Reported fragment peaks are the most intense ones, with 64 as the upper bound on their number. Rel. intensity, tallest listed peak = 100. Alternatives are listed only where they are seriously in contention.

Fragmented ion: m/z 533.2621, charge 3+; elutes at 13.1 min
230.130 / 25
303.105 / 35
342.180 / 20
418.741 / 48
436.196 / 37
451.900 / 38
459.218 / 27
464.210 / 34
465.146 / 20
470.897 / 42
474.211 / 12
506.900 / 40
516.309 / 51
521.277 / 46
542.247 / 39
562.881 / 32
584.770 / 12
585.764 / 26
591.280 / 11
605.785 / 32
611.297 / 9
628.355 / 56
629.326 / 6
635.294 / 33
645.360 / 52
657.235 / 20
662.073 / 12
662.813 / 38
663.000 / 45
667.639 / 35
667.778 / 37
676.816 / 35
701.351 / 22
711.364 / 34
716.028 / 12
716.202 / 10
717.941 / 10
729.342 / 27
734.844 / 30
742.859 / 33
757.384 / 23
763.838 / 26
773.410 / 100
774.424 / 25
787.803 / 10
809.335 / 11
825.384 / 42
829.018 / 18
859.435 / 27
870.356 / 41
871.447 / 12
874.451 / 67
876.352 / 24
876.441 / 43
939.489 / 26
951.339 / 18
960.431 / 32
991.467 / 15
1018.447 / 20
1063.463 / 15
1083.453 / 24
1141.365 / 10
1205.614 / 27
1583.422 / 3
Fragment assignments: 516.309: y4, 645.360: y5 +E, 773.410: y6 +Q, 874.451: y7 +T, 584.770: y9++ +M[Oxidation]M[Oxidation], 635.294: y10++ +T, 742.859: y12++ +KS, 825.384: b7, 605.785: b10++ +QEQ
Best hit: IKSTM[Oxidation]M[Oxidation]TQEQIQK (fairly high)
Modifications: oxidation on M5 and oxidation on M6; Precursor mass error: -12.9 ppm; Intensity explained: 23%; Source protein: Unconventional myosin-VI (MYO6, Q9UM54); Protein positions: 885-897; Organism: Homo sapiens; Precursor neutral mass: 1596.764 Da

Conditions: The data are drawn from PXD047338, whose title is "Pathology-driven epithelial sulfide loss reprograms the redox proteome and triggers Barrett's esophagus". Species: Homo sapiens. Recorded for this sample: material: esophageal biopsy. enzyme=trypsin. The data come from timsTOF Pro 2.